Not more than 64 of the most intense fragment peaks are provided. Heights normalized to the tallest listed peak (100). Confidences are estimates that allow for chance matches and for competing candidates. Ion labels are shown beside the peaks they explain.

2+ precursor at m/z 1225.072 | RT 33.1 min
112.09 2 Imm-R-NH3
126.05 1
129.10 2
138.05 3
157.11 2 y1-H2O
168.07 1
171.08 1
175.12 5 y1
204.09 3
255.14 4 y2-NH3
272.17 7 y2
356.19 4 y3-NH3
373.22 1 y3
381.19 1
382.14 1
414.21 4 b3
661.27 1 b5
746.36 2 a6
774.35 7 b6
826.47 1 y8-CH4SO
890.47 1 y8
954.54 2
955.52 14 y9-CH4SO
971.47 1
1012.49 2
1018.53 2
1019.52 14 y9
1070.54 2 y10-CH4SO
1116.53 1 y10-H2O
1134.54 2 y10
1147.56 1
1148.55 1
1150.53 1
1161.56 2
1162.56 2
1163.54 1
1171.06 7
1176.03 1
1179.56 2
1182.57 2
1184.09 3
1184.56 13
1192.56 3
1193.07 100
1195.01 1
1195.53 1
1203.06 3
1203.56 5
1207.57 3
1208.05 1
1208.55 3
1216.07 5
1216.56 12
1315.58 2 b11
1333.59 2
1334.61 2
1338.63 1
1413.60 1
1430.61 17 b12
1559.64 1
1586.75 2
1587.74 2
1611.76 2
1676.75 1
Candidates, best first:
1) RQEC[Carbamidomethyl]SIPVC[Carbamidomethyl]GQDQ[Deamidated]VTVAM[Oxidation]TPR: likely, 80%
2) RQEC[Carbamidomethyl]SIPVC[Carbamidomethyl]GQDQVTVAM[Oxidation]TPR via the M+1 peak: long shot, 10%
Organism: Homo sapiens

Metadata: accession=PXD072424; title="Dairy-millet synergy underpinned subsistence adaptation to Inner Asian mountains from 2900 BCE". Derived from Homo sapiens. Recorded for this sample: material: dental calculus; extract: EDTA demineralization, FASP tryptic digest. Enzyme: trypsin. Analysis was carried out on Q Exactive HF.